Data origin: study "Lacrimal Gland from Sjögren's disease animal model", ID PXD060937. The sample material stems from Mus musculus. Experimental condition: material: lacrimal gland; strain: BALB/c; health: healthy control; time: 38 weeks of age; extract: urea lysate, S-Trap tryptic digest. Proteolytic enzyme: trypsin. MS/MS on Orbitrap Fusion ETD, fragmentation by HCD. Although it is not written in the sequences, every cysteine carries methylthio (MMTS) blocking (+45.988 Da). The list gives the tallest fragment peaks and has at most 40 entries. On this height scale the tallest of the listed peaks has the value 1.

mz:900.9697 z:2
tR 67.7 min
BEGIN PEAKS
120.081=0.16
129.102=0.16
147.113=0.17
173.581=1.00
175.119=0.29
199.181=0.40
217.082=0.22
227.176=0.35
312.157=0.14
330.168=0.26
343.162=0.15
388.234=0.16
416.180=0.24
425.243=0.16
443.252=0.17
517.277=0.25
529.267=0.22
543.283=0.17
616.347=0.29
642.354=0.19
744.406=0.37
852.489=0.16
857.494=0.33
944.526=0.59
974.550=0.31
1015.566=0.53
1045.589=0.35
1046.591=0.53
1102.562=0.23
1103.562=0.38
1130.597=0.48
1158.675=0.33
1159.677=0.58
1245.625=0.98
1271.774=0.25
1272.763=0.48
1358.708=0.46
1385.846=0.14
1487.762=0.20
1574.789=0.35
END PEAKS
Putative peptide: LLSELDDASLQVENVR
Confidence: confident
PTMs: none; Chemical formula: C76H129N21O29; Calculated mass: 1799.9265 Da; Explained intensity: 54%; Backbone bonds with an ion: 13 of 15; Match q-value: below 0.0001; Protein match: Utrophin (Utrn, E9Q6R7); Protein positions: 1693-1708; Species: Mus musculus; Neutral mass: 1799.925 Da; Stretches of unproven order: N14-V15
Peaks accounted for: {"y1": 175.12, "y3": 388.23, "y4": 517.28, "y5": 616.35, "y6": 744.41, "y7": 857.49, "y8": 944.53, "y9": 1015.57, "y10": 1130.60, "y11": 1245.63, "y12": 1358.71, "y13": 1487.76, "y14": 1574.79, "b2": 227.18, "b4": 443.25, "b4-H2O": 425.24, "a2": 199.18, "SE internal": 217.08, "LSE-H2O internal": 312.16, "LSE internal": 330.17, "VEN internal": 343.16}